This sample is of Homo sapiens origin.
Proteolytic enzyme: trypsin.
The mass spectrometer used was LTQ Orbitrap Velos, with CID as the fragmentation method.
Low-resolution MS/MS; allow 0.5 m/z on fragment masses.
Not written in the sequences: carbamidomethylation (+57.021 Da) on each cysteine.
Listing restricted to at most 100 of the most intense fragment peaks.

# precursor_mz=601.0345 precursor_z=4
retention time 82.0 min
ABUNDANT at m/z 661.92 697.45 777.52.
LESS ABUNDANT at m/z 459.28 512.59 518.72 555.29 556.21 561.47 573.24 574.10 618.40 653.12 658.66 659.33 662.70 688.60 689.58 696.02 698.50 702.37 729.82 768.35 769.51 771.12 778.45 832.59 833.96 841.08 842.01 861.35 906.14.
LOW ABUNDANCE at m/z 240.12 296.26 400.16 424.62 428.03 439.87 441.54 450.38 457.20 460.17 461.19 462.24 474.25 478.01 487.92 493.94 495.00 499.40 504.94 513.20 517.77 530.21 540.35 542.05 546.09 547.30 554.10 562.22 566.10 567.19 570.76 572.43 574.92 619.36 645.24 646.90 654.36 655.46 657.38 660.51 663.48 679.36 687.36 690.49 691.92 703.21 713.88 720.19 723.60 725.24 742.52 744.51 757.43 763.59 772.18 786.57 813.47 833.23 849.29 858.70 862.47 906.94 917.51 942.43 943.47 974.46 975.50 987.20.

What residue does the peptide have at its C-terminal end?
K = lysine.

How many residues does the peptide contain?
21 residues.

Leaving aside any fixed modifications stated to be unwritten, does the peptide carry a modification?
Yes (a heavy SILAC label on K21).

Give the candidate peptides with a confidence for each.
  LTVNYEQCASGVHGPEGFHYK(+8), very high, 99%

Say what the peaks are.
518.72	y14³⁺
561.47	y15³⁺
573.24	b5-H2O
618.40	y11²⁺
659.33	y5
660.51	y5 isotope
661.92	y12²⁺ or b12²⁺
697.45	y13²⁺
702.37	b6-H2O
729.82	y19³⁺
768.35	y14-H2O²⁺
777.52	y14²⁺
832.59	y15-H2O²⁺
906.14	y16²⁺
942.43	y8
943.47	y8 isotope

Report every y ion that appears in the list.
y5, y8, y11, y13, y14, y15, y16 and y19.

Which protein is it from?
Interferon-induced, double-stranded RNA-activated protein kinase (EIF2AK2, P19525), residues 114 to 134.

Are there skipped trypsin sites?
Missed cleavages: none.

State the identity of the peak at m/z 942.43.
m/z 942.43 is labelled y8, which refers to the last 8 residues (GPEGFHYK), charge 1+.